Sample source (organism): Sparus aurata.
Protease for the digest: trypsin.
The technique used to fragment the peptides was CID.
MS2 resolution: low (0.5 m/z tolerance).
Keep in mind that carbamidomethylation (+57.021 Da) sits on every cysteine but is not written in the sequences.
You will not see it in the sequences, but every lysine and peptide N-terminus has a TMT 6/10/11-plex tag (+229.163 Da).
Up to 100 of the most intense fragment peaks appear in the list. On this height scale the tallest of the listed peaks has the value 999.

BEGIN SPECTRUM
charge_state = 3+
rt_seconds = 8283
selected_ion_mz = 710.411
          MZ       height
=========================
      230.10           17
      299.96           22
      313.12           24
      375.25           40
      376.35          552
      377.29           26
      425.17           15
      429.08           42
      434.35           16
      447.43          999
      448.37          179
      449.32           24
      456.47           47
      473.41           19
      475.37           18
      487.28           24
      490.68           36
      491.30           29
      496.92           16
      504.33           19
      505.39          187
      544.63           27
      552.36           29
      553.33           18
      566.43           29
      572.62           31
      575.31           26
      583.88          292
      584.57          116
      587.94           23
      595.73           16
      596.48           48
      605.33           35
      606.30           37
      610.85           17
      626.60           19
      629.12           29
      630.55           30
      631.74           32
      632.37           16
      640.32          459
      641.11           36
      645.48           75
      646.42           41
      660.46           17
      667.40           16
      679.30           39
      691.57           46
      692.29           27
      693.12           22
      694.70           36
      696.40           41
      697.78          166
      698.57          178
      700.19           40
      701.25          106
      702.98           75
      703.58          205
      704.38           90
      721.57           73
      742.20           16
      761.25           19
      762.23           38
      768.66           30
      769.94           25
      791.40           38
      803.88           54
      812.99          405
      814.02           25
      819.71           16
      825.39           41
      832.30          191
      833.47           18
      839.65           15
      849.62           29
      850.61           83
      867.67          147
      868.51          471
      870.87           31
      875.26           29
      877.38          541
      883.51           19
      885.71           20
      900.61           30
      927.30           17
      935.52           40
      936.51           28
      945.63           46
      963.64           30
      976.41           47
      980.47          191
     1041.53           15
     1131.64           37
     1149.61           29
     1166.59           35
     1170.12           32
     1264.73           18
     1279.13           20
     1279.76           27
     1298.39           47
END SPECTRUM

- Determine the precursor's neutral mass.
  The expression (m/z − 1.00728) × 3 evaluates to 2128.211 Da.

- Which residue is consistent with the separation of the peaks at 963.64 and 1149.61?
  The residue matching the gap of 185.97 is tryptophan (W), residue mass 186.08.

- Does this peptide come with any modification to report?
  Negative.

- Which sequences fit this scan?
  LLQPSVIWIEDTEK, probability 99%

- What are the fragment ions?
  376.35 (y1) | 377.29 (y1 13C) | 456.47 (b2) | 505.39 (y2) | 583.88 (b8++) | 584.57 (b3) | 640.32 (b9++) | 703.58 (y4-H2O) | 721.57 (y4) | 768.66 (b5) | 812.99 (b12++) | 849.62 (b6-H2O) | 850.61 (y5) | 867.67 (b6) | 868.51 (b13-H2O++) | 877.38 (b13++) | 945.63 (y6-H2O) | 963.64 (y6) | 980.47 (b7) | 1149.61 (y7) | 1279.76 (b9)

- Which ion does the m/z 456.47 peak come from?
  That's b2 at m/z 456.47, in other words the first 2 residues (LL), charge 1+.